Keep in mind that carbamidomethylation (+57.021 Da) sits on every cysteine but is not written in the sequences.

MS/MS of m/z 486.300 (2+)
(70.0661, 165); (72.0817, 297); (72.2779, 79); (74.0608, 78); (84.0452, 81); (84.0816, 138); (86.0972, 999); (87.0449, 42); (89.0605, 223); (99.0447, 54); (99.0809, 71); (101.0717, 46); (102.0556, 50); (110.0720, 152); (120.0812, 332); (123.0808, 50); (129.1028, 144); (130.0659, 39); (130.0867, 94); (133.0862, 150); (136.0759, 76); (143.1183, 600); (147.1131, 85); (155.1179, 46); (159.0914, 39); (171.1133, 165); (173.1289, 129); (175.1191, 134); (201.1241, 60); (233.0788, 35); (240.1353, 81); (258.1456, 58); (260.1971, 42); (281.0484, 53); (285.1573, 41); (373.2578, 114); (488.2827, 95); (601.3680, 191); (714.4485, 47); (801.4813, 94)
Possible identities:
  GLSILDVVR - 0.99
Formula: C43H78N12O13
Calculated mass: 970.5811 Da
Matched intensity: 56%
Backbone bonds with an ion: 6 of 8
Source protein: Acriflavin resistance protein acrB (acrB, A0A0K2G7X4)
Residues: 197-205
Measured neutral mass: 970.585 Da
Residues the ladder does not order: G1-L2
Marked peaks: 72.0817 Imm-V; 86.0972 Imm-L/I; 143.1183 a2; 171.1133 b2; 173.1289 internal LS-CO; 175.1191 y1; 201.1241 internal LS; 240.1353 b3-H2O; 258.1456 b3; 373.2578 y3; 488.2827 y4; 601.3680 y5; 714.4485 y6; 801.4813 y7

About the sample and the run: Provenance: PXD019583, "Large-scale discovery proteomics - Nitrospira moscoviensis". Taxon: Nitrospira moscoviensis. Conditions of this sample: strain: M-1; genome: NZ_CP011801.1; material: cells; medium: NOB mineral salts medium with nitrite; setting: membrane bioreactor, steady state; extract: membrane protein fraction (DDM solubilised). The peptides result from digestion with trypsin. Tandem mass spectra were obtained on Q Exactive.